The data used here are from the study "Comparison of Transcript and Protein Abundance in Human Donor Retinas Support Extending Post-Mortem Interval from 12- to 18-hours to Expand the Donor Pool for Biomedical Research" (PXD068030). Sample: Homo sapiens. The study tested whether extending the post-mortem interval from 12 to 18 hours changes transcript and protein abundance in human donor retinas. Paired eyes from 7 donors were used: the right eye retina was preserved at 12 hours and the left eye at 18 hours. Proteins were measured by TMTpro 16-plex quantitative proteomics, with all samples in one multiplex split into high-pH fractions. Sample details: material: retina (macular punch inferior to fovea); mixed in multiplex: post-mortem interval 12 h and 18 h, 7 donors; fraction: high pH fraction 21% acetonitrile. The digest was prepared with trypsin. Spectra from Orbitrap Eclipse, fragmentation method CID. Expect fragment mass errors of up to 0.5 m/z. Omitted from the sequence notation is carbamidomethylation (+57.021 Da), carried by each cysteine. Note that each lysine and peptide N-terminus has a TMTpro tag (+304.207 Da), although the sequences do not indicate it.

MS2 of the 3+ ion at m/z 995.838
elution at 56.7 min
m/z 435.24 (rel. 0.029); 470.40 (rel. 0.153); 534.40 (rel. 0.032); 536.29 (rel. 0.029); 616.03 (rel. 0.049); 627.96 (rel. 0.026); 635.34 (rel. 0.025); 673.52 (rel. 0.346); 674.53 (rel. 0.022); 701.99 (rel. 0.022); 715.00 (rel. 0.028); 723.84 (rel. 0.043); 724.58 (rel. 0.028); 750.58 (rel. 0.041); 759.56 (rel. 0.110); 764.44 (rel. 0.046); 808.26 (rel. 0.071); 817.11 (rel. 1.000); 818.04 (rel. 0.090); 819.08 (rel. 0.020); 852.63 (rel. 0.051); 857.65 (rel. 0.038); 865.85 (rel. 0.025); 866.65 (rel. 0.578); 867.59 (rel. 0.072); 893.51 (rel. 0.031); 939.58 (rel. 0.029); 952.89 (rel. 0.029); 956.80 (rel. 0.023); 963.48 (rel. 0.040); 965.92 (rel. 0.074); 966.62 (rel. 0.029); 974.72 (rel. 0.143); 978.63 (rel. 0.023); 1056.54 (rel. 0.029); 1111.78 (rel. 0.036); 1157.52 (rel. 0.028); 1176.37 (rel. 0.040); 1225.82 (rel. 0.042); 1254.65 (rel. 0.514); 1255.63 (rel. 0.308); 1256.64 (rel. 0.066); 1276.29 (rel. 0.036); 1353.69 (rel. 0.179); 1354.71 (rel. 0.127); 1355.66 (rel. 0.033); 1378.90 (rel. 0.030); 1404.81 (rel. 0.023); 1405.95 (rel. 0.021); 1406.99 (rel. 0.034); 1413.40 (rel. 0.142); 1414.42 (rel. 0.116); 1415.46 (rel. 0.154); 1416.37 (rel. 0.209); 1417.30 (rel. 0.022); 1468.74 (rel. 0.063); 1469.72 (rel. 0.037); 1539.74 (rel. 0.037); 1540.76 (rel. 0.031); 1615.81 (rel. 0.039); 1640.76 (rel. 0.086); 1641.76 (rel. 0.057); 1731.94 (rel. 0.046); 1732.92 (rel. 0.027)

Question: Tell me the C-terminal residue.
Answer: Arginine (R)

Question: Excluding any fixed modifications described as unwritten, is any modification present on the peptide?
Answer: Modifications to report: none.

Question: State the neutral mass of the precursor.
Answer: That works out to 2984.492 Da: (m/z − 1.00728) × 3.

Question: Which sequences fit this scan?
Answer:
  KSDQYDTADVPTYEEVTPYR, very strong

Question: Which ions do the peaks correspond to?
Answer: 435.24 (y3), 470.40 (b3(2+)), 534.40 (b4(2+)), 536.29 (y4), 616.03 (b5(2+)), 627.96 (y10(2+)), 635.34 (y5), 673.52 (b6(2+)), 759.56 (b8(2+)), 764.44 (y6), 817.11 (b9(2+)), 866.65 (b10(2+)), 893.51 (y7), 939.58 (b3), 1056.54 (y8), 1111.78 (b14(2+)), 1157.52 (y9), 1225.82 (b16(2+)), 1254.65 (y10), 1255.63 (y10+i), 1276.29 (b17(2+)), 1353.69 (y11), 1354.71 (y11+i), 1468.74 (y12), 1469.72 (y12+i), 1539.74 (y13), 1540.76 (y13+i), 1615.81 (b9-NH3), 1640.76 (y14), 1641.76 (y14+i), 1731.94 (b10), 1732.92 (b10+i)

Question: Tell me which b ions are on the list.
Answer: b3, b4, b5, b6, b8, b9, b10, b14, b16 and b17.

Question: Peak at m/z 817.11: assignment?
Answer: The identity of the m/z 817.11 peak is b9(2+): the first 9 residues (KSDQYDTAD), charge 2+.